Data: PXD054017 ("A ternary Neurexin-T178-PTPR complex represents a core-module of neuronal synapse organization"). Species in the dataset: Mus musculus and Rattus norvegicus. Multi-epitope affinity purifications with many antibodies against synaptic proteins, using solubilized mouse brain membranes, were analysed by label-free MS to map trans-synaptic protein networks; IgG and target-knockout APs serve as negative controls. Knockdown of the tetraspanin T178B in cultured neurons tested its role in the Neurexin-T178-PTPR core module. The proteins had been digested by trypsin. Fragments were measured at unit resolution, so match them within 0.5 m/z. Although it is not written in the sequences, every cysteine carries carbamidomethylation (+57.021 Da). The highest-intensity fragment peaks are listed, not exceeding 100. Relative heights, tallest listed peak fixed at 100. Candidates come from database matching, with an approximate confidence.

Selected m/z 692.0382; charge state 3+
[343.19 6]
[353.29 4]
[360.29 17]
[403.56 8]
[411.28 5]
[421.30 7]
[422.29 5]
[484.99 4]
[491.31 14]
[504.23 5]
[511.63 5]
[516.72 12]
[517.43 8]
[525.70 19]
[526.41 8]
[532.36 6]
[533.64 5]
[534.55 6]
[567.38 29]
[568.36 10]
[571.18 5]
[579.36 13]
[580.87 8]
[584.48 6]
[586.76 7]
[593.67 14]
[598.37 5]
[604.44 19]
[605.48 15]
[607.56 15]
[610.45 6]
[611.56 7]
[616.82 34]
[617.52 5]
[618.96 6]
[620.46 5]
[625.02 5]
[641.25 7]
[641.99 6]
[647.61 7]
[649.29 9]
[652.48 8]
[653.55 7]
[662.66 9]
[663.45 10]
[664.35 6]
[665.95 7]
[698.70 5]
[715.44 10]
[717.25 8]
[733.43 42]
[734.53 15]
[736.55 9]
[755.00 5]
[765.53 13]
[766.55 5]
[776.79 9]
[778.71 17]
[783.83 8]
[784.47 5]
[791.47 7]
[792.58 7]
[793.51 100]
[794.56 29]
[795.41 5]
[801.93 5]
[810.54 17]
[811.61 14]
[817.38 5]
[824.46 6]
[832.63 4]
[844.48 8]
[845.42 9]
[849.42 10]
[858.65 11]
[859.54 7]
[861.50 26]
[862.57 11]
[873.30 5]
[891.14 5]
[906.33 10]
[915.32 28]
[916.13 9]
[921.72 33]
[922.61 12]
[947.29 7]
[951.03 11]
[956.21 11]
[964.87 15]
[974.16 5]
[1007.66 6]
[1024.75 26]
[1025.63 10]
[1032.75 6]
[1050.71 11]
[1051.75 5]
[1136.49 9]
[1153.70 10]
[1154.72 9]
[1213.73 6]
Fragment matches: y3 at 360.29, y4 at 491.31, y5 at 604.44, y6 at 733.43, y7 at 861.50, y9 at 1153.70, y13++ at 832.63, y14+++ at 579.36, y15+++ at 616.82, b4 at 411.28, b5 at 567.38, b7 at 793.51, b8 at 921.72, b9 at 1050.71, b10 at 1213.73, b10++ at 607.56, b15++ at 915.32, b16++ at 964.87, y6-H2O at 715.44, y7-NH3 at 844.48, b6-NH3 at 663.45, a7 at 765.53, b5 isotope at 568.36, y6 isotope at 734.53, b7 isotope at 794.56, y7 isotope at 862.57, b8 isotope at 922.61, b9 isotope at 1051.75
Sequence: (pyro)-QDLARLLKEYQELMNVK (very strong)
Mass error: -0.0 ppm
Intensity explained: 49%
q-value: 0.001
Order taken from the database: Q1-D2